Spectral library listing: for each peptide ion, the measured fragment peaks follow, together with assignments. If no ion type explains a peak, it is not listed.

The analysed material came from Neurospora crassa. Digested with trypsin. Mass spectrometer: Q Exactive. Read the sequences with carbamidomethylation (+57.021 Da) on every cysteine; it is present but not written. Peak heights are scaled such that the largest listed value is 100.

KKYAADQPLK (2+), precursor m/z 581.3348
101.071	6	Imm-Q
101.108	8	a1
129.103	100	y1-H2O
130.087	15	y1-NH3
136.076	11	Imm-Y
147.113	19	y1
183.149	8	internal-PL-CO
211.145	8	internal-PL
235.107	3	internal-YA
244.093	5	internal-DQ
257.197	7	b2
260.197	7	y2
357.250	35	y3
386.168	2	internal-AADQ
420.258	2	b3
421.174	2	internal-YAAD
467.301	10	y4-H2O
468.283	17	y4-NH3
485.307	5	y4
671.374	8	y6
742.409	16	y7
805.420	9	b7
905.474	37	y8
1033.561	11	y9
Confidence: very strong

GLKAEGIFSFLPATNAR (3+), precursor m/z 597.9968
120.081	76	Imm-F
141.102	7	b3-H2O^2+
143.118	4	a2
158.093	3	y1-NH3
169.097	5	internal-PA
171.113	3	b2
175.119	7	y1
207.113	4	internal-FS-CO
216.099	2	internal-TN
217.097	4	internal-FS-H2O
229.130	2	y2-NH3
235.108	3	internal-FS
246.156	1	y2
270.146	1	b6-NH3^2+
306.166	5	y6-H2O^2+
315.172	16	y6^2+
371.194	2	internal-AEGI
455.225	3	internal-PATNA
461.247	8	y4
499.290	9	b5
532.285	15	y5
556.310	4	b6
611.327	2	y6-H2O
612.313	6	y6-NH3
629.337	100	y6
651.385	2	b7-H2O
669.397	9	b7
742.418	8	y7
816.454	2	b8
885.485	3	b9-H2O
886.468	1	b9-NH3
889.486	3	y8
903.491	3	b9
1050.555	2	b10
Confidence: very strong